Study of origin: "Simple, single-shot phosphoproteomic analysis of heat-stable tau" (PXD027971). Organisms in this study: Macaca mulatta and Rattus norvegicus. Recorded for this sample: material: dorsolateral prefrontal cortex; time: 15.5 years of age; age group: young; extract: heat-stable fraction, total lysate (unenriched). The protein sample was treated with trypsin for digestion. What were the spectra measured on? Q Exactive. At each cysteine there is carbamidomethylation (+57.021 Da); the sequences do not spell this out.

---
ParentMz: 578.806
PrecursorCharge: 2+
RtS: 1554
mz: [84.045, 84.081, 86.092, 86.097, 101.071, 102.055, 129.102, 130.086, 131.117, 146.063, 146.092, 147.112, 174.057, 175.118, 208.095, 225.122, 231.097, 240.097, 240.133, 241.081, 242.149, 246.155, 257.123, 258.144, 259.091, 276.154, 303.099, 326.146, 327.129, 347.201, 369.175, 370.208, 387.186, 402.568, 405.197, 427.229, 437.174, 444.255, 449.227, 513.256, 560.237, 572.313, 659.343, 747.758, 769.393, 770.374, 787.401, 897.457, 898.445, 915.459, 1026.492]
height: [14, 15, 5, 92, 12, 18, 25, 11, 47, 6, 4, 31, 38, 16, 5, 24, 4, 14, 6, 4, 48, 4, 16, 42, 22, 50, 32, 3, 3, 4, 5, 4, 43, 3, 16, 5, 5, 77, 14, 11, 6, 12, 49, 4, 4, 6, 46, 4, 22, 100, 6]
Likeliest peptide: LQQQSQPTAR
Confidence in the match: 0.99
Formula: C47H81N17O17 | Intensity explained: 54% | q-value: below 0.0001 | Neutral mass: 1155.597 Da
Labelled peaks: y8 at 915.46, imm L/I at 86.10, y4 at 444.26, y6 at 659.34, b2 at 242.15, y7 at 787.40, b2-NH3 at 225.12, internal QQ at 257.12, y1 at 175.12, y8-H2O++ at 449.23, imm Q-NH3 at 84.05, y5 at 572.31, imm Q at 101.07, y9-H2O++ at 513.26, y9-NH3 at 1026.49, y7-NH3 at 770.37, y4-NH3 at 427.23, y8-H2O at 897.46, b3 at 370.21, y3 at 347.20, y2 at 246.16, y7-H2O at 769.39